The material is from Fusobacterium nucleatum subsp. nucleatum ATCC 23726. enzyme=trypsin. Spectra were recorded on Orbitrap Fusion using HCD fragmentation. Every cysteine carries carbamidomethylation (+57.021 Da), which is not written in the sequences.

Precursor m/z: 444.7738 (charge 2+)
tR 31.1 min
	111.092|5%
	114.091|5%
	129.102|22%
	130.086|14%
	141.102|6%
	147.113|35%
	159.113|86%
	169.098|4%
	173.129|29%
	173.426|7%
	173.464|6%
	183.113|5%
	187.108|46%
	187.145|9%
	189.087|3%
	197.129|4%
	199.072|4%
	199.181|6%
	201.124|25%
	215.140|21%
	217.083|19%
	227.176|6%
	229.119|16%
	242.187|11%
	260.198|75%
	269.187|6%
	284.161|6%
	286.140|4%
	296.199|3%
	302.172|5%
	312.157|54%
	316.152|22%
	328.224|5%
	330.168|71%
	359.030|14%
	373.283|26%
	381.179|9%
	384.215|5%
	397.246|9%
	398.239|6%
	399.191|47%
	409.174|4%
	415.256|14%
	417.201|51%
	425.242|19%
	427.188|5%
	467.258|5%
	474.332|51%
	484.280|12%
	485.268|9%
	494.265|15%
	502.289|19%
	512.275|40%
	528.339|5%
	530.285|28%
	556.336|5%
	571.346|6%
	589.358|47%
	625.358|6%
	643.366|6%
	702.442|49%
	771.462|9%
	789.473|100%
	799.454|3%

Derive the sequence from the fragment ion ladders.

The precursor ion (m/z 444.7738, charge 2+) has a neutral mass of 887.533 Da.

We read the y series from the C-terminus, starting from water plus a proton (19.018):
y1 147.113: +128.095 = K
y2 260.198: +113.085 = L/I
y3 373.283: +113.085 = L/I
y4 474.332: +101.049 = T
y5 589.358: +115.026 = D
y6 702.442: +113.084 = L/I
y7 789.473: +87.031 = S
Gap from the last y ion to MH+: 99.07 = V

VSLDTLLK is the matched peptide, and its calculated mass is 887.533 Da. The masses do not tell L from I, so that choice is not read from the ladders.

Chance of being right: 99%
What each peak is: 129.102 y1-H2O | 130.086 y1-NH3 | 147.113 y1 | 159.113 a2 | 169.098 b2-H2O | 173.129 SL-CO internal | 183.113 SL-H2O internal | 187.108 b2 | 187.145 TL-CO internal | 189.087 DT-CO internal | 197.129 TL-H2O internal | 199.072 DT-H2O internal | 199.181 LL-CO internal | 201.124 SL internal | 215.140 TL internal | 217.083 DT internal | 227.176 LL internal | 229.119 LD internal | 242.187 y2-H2O | 260.198 y2 | 312.157 LDT-H2O internal | 316.152 SLD internal | 328.224 TLL internal | 330.168 LDT internal | 373.283 y3 | 417.201 SLDT internal | 474.332 y4 | 571.346 y5-H2O | 589.358 y5 | 702.442 y6 | 771.462 y7-H2O | 789.473 y7